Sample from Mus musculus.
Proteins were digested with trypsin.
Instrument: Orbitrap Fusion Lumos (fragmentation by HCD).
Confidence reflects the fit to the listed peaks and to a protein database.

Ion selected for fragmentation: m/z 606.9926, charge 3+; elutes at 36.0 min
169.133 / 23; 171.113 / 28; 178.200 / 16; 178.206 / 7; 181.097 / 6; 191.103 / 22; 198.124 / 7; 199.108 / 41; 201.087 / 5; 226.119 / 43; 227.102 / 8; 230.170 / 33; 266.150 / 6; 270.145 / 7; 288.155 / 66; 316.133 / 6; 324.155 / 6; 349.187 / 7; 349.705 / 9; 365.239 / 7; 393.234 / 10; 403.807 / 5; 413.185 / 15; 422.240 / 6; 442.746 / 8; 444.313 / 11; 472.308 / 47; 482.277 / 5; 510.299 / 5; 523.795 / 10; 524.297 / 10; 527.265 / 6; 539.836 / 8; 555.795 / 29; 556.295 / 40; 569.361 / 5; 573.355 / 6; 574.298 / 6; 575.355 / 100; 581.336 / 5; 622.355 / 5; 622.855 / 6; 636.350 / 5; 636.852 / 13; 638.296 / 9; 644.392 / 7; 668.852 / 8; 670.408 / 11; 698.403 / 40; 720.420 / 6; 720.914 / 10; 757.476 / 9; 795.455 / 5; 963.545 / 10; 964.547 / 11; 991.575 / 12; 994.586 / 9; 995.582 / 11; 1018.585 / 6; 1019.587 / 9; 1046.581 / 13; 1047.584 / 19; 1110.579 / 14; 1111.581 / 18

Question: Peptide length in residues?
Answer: Peptide length = 16 residues.

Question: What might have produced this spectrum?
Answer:
#1 GGK(+229.16)PEPPAM(+15.99)PQPVPTA (confidence 99%)

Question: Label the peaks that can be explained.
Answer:
m/z 288.16: y3
m/z 472.31: b3
m/z 698.40: b5
m/z 230.17: intact tag
m/z 555.80: b9^2
m/z 191.10: y2
m/z 1111.58: b9 13C
m/z 413.19: int(PPAM(+15.99))
m/z 1110.58: b9
m/z 1046.58: b9-64
m/z 670.41: a5
m/z 964.55: b8 13C
m/z 444.31: a3
m/z 963.55: b8
m/z 638.30: int(PPAM(+15.99)PQ)
m/z 349.71: b5^2
m/z 270.15: y3-18
m/z 266.15: int(PPA)
m/z 422.24: int(PQPV)
m/z 324.16: int(PEP)
m/z 316.13: int(PAM(+15.99))
m/z 482.28: b8^2
m/z 795.46: b6
m/z 569.36: b4

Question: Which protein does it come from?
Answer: Small ribosomal subunit protein uS3 (Rps3, P62908), residues 228 to 243.

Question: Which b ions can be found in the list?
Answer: b3, b4, b5, b6, b8 and b9.

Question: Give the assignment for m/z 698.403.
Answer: The m/z 698.403 peak is b5, meaning the first 5 residues (GGKPE), charge 1+.

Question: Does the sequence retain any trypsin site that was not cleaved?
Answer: None.